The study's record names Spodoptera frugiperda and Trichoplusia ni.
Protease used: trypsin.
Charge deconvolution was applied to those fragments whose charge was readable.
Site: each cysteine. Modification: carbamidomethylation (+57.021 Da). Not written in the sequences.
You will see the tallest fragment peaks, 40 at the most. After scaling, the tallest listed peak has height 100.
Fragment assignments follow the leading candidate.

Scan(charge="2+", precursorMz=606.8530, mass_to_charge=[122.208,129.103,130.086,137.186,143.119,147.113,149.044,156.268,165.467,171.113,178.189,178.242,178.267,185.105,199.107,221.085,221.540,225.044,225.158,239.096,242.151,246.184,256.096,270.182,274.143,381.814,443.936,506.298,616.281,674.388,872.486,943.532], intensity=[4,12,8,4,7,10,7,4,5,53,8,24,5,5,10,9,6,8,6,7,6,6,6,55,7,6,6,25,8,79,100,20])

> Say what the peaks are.
147.113 (y1) | 246.184 (y2) | 506.298 (y4) | 674.388 (y6) | 872.486 (y8) | 943.532 (y9) | 171.113 (b2) | 270.182 (b3) | 129.103 (y1-H2O) | 130.086 (y1-NH3) | 143.119 (a2) | 199.107 (int. PT) | 242.151 (int. AVA)

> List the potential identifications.
VAVAPTPAPYVK (confident)

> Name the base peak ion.
The signal at m/z 872.486 is annotated y8: the last 8 residues (PTPAPYVK), charge 1+.

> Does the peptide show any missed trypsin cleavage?
Missed cleavages: none.

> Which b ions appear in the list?
b2 and b3.

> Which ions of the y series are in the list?
y1, y2, y4, y6, y8 and y9.